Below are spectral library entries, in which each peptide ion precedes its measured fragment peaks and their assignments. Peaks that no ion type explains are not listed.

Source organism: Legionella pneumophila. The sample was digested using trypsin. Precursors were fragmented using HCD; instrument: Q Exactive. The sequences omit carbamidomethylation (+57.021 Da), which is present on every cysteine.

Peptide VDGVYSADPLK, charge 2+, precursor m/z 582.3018
(129.102,54) = y1-18; (130.086,14) = y1-17
(136.076,34) = imm(Y); (147.113,38) = y1
(187.108,25) = a2; (215.103,36) = b2
(272.124,72) = b3; (353.182,33) = b4-18
(357.250,84) = y3; (472.277,10) = y4
(543.314,10) = y5; (630.346,32) = y6
(793.410,100) = y7; (949.500,40) = y9
(1064.527,28) = y10
Match probability: 0.99

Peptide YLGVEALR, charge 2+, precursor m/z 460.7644
(136.076,100) = imm(Y); (175.119,19) = y1
(249.160,56) = a2; (277.154,9) = b2
(334.176,5) = b3; (359.240,8) = y3
(488.283,12) = y4; (587.351,5) = y5
(644.373,95) = y6; (757.457,14) = y7
Match probability: 0.99

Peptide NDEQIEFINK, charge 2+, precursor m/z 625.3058
(102.055,35) = imm(E); (120.081,54) = imm(F)
(129.102,91) = y1-18; (130.086,17) = y1-17
(147.113,35) = y1; (200.140,17) = internal IN-28
(202.082,30) = a2; (213.051,19) = b2-17
(228.134,18) = internal IN; (230.077,100) = b2
(258.109,19) = internal EQ; (261.156,79) = y2
(359.120,46) = b3; (374.240,46) = y3
(487.179,24) = b4; (521.308,63) = y4
(650.351,56) = y5; (763.436,70) = y6
(874.468,23) = y7-17; (891.494,32) = y7
(1020.537,32) = y8
Match probability: 0.99